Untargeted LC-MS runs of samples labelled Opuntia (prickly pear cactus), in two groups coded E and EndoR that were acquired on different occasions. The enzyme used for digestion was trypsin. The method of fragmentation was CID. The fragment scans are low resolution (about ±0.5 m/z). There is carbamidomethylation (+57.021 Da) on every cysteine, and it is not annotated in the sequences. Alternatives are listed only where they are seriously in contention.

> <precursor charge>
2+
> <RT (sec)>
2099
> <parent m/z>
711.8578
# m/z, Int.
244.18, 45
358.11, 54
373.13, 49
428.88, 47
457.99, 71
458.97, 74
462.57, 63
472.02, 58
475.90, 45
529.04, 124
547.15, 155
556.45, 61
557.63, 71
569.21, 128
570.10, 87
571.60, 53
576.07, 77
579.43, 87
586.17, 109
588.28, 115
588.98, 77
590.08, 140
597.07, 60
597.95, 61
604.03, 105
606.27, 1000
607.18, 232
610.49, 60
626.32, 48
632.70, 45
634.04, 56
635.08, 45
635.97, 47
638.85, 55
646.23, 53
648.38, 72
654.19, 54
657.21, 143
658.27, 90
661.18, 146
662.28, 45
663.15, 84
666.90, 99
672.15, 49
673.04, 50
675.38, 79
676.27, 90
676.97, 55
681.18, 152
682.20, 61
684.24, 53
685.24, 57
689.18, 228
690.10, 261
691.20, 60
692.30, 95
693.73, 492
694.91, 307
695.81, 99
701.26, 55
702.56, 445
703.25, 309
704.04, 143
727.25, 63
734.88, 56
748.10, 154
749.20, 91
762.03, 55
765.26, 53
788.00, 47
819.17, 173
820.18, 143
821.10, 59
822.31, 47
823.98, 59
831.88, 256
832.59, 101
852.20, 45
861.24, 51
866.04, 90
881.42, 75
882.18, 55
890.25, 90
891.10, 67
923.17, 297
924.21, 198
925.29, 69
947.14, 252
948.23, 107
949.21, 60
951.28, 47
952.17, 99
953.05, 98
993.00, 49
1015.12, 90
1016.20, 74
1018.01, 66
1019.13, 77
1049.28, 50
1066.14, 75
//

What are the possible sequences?
FIGSAGAASATMNPK - very strong, 99%

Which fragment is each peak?
- y3, 358.11
- y5, 590.08
- y6, 661.18
- y7, 748.10
- y8, 819.17
- y9, 890.25
- y10, 947.14
- b7, 604.03
- y4-NH3, 472.02
- b5-H2O, 457.99
- b7-H2O, 586.17
- b8-H2O, 657.21
- a7, 576.07
- precursor-H2O 2+, 702.56
- y6 iso1, 662.28
- y7 iso1, 749.20
- y10 iso1, 948.23

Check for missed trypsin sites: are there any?
No missed cleavages.

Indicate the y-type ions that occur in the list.
y3, y5, y6, y7, y8, y9 and y10.

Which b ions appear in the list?
b7.

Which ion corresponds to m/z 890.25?
The ion at m/z 890.25 is y9, corresponding to the last 9 residues (AASATMNPK), charge 1+.